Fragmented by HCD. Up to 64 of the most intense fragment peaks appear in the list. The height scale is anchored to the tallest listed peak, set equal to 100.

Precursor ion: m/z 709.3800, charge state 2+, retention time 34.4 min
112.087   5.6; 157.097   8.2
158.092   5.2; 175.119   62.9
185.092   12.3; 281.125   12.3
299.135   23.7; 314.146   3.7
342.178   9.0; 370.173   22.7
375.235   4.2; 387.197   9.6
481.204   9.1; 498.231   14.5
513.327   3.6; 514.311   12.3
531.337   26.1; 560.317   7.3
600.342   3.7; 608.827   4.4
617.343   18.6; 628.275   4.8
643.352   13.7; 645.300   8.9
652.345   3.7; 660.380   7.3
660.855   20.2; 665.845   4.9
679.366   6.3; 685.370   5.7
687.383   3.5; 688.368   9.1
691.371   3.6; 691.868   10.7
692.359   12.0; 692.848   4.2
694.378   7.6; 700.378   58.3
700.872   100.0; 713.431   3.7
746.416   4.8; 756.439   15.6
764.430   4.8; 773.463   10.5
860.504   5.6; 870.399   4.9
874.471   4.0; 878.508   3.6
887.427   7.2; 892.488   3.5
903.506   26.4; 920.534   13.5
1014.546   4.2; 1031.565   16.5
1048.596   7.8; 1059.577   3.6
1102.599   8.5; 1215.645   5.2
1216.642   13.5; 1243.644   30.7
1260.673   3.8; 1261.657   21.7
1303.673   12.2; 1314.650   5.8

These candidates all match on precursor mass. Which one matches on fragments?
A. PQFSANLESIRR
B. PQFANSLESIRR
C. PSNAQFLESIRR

Option: C; peptide: PSNAQFLESIRR. Totals of matched b and y ions: 8 for A, 9 for B and 16 for C.

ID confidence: 99%
Fragment annotation: 175.119 y1 | 531.337 y4 | 660.380 y5 | 773.463 y6 | 920.534 y7 | 1048.596 y8 | 560.317 y9²⁺ | 617.343 y10²⁺ | 660.855 y11²⁺ | 185.092 b2 | 299.135 b3 | 370.173 b4 | 498.231 b5 | 645.300 b6 | 887.427 b8 | 1243.644 b11 | 158.092 y1-NH3 | 513.327 y4-H2O | 514.311 y4-NH3 | 643.352 y5-NH3 | 756.439 y6-NH3 | 903.506 y7-NH3 | 1031.565 y8-NH3 | 1102.599 y9-NH3 | 1216.642 y10-NH3 | 608.827 y10-NH3²⁺ | 1303.673 y11-NH3 | 652.345 y11-NH3²⁺ | 281.125 b3-H2O | 481.204 b5-NH3 | 628.275 b6-NH3 | 870.399 b8-NH3 | 157.097 a2 | 342.178 a4 | 1215.645 a11 | 700.378 prec-H2O²⁺ | 700.872 prec-NH3²⁺ | 314.146 int. NAQ | 112.087 R-NH3 immonium